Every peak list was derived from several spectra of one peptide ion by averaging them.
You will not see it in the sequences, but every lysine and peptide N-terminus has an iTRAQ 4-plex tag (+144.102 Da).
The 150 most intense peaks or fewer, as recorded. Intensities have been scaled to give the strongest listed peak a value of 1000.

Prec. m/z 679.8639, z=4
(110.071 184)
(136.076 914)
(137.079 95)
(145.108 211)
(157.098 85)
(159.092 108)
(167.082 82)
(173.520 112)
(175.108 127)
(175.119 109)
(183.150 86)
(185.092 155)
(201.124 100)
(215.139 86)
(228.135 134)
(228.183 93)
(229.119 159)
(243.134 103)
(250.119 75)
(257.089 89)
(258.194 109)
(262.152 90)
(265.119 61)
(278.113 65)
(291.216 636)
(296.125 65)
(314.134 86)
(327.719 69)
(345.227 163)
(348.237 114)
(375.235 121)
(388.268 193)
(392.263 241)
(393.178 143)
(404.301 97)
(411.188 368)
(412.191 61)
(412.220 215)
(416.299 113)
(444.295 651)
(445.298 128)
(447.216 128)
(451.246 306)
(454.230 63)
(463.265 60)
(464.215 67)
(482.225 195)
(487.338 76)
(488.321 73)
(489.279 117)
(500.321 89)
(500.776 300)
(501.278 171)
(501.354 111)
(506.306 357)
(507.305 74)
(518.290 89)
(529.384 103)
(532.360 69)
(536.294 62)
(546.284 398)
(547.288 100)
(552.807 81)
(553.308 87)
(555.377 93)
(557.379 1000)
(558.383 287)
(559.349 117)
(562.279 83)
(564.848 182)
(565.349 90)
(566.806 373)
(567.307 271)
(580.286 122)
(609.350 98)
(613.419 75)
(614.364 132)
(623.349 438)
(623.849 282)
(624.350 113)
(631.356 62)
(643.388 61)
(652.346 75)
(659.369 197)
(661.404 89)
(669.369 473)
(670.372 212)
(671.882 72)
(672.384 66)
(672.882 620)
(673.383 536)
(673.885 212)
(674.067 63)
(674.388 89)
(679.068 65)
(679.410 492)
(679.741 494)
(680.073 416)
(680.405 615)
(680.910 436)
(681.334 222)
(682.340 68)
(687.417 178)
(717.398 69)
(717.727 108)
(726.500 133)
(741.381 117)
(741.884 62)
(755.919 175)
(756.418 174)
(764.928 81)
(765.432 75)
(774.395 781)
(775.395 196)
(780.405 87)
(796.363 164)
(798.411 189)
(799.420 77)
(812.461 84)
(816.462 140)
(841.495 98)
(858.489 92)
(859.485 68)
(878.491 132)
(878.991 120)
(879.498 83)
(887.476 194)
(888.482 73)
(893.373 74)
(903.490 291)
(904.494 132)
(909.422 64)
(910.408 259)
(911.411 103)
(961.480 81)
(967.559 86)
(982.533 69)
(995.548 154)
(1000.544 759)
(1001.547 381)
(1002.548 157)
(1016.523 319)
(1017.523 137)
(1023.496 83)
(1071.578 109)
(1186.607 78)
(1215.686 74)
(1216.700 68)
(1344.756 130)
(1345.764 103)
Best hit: IIENPFHHLVPSINYEYNTK
Estimated probability: 99%
Formula: C121[13C]6H190N30[15N]2O34
Matched intensity: 34%
Bonds covered: 15 of 19
Residues whose order the peaks leave open: I2-E3, P5-F6, P11-S12, I13-N14
Peak assignments:
- imm(H), 110.071
- imm(Y), 136.076
- imm(Y) iso1, 137.079
- whole tag, 145.108
- b1, 258.194
- y1, 291.216
- y2-NH3, 375.235
- y2, 392.263
- internal PSIN, 412.220
- internal IENP, 454.230
- y3-NH3, 489.279
- b3, 500.321
- y3, 506.306
- y3 iso1, 507.305
- b8 2+, 566.806
- b8 2+ iso1, 567.307
- b4, 614.364
- b9 2+, 623.349
- b9 2+ iso1, 623.849
- b9 2+ iso2, 624.350
- y4-NH3, 652.346
- y4, 669.369
- y4 iso1, 670.372
- b10 2+, 672.882
- b10 2+ iso1, 673.383
- b10 2+ iso2, 673.885
- b10 2+ iso3, 674.388
- b12-H2O 2+, 755.919
- b12-H2O 2+ iso1, 756.418
- b12 2+, 764.928
- b12 2+ iso1, 765.432
- y5-H2O, 780.405
- y5, 798.411
- y5 iso1, 799.420
- b13-H2O 2+, 812.461
- b6, 858.489
- b6 iso1, 859.485
- b14 2+, 878.491
- b14 2+ iso1, 878.991
- b14 2+ iso2, 879.498
- y6, 961.480
- a7, 967.559
- b7, 995.548
- b10, 1344.756
- b10 iso1, 1345.764

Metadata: Species sampled: Plasmodium falciparum. Fragmentation by HCD.